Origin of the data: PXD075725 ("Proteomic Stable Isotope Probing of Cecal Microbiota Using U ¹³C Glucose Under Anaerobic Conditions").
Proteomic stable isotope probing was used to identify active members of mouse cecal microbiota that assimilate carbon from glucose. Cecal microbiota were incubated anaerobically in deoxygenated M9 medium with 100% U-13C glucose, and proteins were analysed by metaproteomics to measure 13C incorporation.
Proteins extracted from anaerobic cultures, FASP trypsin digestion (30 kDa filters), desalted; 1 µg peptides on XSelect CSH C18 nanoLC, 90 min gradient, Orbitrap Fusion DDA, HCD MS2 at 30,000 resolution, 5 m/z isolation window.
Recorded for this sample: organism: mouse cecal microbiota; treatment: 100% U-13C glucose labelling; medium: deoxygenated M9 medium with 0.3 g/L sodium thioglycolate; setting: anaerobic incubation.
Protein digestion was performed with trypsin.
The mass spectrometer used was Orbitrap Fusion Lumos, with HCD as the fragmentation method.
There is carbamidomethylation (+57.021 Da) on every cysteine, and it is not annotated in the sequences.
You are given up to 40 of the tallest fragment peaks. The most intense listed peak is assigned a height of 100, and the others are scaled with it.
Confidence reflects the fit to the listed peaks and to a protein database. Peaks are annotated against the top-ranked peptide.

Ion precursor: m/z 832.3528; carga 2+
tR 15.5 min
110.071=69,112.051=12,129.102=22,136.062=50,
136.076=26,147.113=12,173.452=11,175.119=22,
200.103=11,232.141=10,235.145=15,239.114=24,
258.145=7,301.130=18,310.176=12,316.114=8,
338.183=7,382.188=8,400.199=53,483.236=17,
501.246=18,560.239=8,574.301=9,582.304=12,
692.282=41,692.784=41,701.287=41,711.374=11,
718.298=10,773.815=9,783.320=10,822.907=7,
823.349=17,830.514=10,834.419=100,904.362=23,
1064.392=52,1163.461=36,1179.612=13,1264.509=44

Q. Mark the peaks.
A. 175.119 (y1+ +R); 338.183 (y2+ +Y); 718.298 (y5+ +CGY); 904.362 (y7+ +GE); 1064.392 (y8+ +C); 1264.509 (y10+ +TV); 701.287 (y11++ +H); 400.199 (b3+ +VYH); 501.246 (b4+ +T); 1163.461 (b10+); 692.282 (y11-H2O++); 773.815 (y12-H2O++); 382.188 (b3-H2O+); 483.236 (b4-H2O+); 582.304 (b5-H2O+); 235.145 (a2+); 823.349 (precursor-H2O++); 239.114 (internal-HT); 301.130 (internal-YH); 110.071 (immonium H); 136.076 (immonium Y); 692.784 (y11-H2O++ 13C)

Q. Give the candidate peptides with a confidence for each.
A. VYHTVCGECGYYR
Match confidence: very high

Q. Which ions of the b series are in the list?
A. b3, b4 and b10.